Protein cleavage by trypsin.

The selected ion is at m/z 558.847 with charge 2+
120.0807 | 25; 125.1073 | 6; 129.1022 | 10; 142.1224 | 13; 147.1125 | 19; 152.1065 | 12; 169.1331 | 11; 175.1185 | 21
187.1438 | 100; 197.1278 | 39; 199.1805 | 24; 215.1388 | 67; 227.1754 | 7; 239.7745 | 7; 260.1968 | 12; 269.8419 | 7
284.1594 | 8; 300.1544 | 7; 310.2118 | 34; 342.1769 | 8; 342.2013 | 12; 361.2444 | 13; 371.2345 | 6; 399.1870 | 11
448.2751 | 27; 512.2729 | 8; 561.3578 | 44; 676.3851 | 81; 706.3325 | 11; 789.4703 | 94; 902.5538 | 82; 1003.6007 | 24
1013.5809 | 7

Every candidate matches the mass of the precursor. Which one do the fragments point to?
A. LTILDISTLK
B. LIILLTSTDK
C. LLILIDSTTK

Candidate A. Looking at matched b and y ions, we get 10 for A, 3 for B and 3 for C.

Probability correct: 0.99
Interpreted peaks: [(129.1022, "y1-H2O"), (147.1125, "y1"), (187.1438, "a2"), (197.1278, "b2-H2O"), (199.1805, "internal IL-CO"), (215.1388, "b2"), (227.1754, "internal IL"), (260.1968, "y2"), (310.2118, "b3-H2O"), (342.2013, "internal ILD"), (361.2444, "y3"), (448.2751, "y4"), (561.3578, "y5"), (676.3851, "y6"), (789.4703, "y7"), (902.5538, "y8"), (1003.6007, "y9")]